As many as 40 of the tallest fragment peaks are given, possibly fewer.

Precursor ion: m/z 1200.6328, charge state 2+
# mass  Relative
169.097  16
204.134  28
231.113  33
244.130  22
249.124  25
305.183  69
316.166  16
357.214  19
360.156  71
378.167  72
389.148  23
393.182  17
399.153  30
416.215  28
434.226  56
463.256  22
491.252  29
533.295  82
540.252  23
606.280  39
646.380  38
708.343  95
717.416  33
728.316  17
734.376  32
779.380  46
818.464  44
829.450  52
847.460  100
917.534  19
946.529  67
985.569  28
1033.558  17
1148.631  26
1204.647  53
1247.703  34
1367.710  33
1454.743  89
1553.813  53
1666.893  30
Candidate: FTEIDKLVSYGTEVTAIVETGK
Est. probability: 0.99
Monoisotopic mass: 2399.2472 Da | Explained intensity: 77% | Neutral mass: 2399.251 Da | Residues whose order the peaks leave open: F1-T2, G11-E13, G21-K22
Identified fragments: b7 at 847.460 | y14 at 1454.743 | y5 at 533.295 | b3 at 378.167 | b3-H2O at 360.156 | y3 at 305.183 | b8 at 946.529 | y4 at 434.226 | y12 at 1204.647 | y15 at 1553.813 | b7-H2O at 829.450 | y8 at 818.464 | b5 at 606.280 | y6 at 646.380 | b2-H2O at 231.113 | y7 at 717.416 | y13 at 1367.710 | b6 at 734.376 | y16 at 1666.893 | b4 at 491.252 | y4-H2O at 416.215 | y2 at 204.134 | b2 at 249.124 | internal DK at 244.130 | a4 at 463.256 | y9 at 917.534 | internal IDK at 357.214 | b9 at 1033.558

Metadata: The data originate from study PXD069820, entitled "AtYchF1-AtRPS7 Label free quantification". organism=Arabidopsis thaliana. Recorded for this sample: material: whole seedlings; time: 11 days old. The digesting enzyme was trypsin. Instrument = Orbitrap Fusion Lumos; fragmentation = HCD.